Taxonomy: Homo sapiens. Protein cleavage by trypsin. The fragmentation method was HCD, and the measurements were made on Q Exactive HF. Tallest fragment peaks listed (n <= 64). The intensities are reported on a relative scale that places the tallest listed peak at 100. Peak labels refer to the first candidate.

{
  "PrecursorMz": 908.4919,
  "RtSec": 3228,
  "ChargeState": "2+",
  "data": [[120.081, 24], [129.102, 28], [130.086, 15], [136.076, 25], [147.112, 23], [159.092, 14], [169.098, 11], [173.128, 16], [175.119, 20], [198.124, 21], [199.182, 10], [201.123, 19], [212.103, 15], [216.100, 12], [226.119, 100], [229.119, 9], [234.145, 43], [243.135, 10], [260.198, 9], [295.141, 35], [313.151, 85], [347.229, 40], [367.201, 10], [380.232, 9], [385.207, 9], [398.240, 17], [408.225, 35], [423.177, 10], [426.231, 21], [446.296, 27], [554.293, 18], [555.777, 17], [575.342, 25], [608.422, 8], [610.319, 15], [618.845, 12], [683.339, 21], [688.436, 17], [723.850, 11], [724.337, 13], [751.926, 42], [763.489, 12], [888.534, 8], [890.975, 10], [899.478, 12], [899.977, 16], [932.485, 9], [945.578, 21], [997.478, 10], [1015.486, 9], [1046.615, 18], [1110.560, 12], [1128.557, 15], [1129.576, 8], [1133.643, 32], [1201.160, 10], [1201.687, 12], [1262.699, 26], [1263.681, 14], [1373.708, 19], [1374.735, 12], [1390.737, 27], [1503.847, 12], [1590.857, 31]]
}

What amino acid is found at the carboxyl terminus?
That is lysine (K).

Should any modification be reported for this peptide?
No, there is none to report.

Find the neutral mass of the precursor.
The expression (m/z − 1.00728) × 2 evaluates to 1814.969 Da.

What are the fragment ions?
147.112 -> y1; 234.145 -> y2; 347.229 -> y3; 446.296 -> y4; 575.342 -> y5; 688.436 -> y6; 888.534 -> y8; 945.578 -> y9; 1046.615 -> y10; 1133.643 -> y11; 1262.699 -> y12; 1390.737 -> y13; 1503.847 -> y14; 1590.857 -> y15; 226.119 -> b2; 313.151 -> b3; 426.231 -> b4; 554.293 -> b5; 683.339 -> b6; 1015.486 -> b10; 1128.557 -> b11; 129.102 -> y1-H2O; 130.086 -> y1-NH3; 1373.708 -> y13-NH3; 295.141 -> b3-H2O; 408.225 -> b4-H2O; 997.478 -> b10-H2O; 1110.560 -> b11-H2O; 198.124 -> a2; 398.240 -> a4; 899.478 -> prec-H2O++; 899.977 -> prec-NH3++; 173.128 -> int SI-CO; 201.123 -> int SI; 216.100 -> int QS; 229.119 -> int EV; 243.135 -> int IE

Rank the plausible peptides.
PQSIQESTGSIIEVLSK
Conf.: 0.99

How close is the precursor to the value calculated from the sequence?
Calculation gives m/z 908.4886, hence an error of +3.7 ppm.

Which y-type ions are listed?
y1, y2, y3, y4, y5, y6, y8, y9, y10, y11, y12, y13, y14 and y15.

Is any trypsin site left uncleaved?
None.

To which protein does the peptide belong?
Peroxisomal multifunctional enzyme type 2 (HSD17B4, P51659), residues 285 to 301.